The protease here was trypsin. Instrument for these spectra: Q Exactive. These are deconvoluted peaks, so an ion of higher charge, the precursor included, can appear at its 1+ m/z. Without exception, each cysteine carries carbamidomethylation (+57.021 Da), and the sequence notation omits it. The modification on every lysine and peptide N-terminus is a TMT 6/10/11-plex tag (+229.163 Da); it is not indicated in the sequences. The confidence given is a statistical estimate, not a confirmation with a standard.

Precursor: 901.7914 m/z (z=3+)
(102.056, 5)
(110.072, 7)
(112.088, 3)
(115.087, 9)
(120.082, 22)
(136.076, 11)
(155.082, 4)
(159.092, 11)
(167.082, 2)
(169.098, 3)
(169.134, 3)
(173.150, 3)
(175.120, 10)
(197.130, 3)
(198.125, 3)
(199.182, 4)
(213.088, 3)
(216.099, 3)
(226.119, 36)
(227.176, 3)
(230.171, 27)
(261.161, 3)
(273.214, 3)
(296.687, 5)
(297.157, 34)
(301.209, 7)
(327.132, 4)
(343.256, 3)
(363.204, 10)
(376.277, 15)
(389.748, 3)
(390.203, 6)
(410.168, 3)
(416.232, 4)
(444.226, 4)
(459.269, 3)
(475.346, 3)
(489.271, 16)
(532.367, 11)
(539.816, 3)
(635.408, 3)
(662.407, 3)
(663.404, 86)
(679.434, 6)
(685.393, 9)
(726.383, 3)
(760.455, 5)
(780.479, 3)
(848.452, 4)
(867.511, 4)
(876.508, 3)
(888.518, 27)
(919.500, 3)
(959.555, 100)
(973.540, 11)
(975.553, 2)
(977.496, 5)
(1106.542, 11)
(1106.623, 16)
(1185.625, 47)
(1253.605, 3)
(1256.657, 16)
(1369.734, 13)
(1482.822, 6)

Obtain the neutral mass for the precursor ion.
Take the m/z, subtract 1.00728, multiply what remains by 3, and you get 2702.352 Da.

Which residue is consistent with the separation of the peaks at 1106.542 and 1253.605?
Spacing 147.063 -> phenylalanine (F), residue mass 147.068.

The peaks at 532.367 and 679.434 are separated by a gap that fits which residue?
The observed gap, 147.067, agrees with the residue mass of phenylalanine (F), 147.068.

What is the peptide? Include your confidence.
CVPVYEEFPGWNESTFGVK (confident)

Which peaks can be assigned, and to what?
376.28	y1
475.35	y2
532.37	y3
679.43	y4
780.48	y5
867.51	y6
390.20	b1
489.27	b2
685.39	b4
848.45	b5
977.50	b6
1106.54	b7
1253.61	b8
662.41	y4-NH3
102.06	E immonium
120.08	F immonium
136.08	Y immonium
159.09	W immonium
230.17	intact tag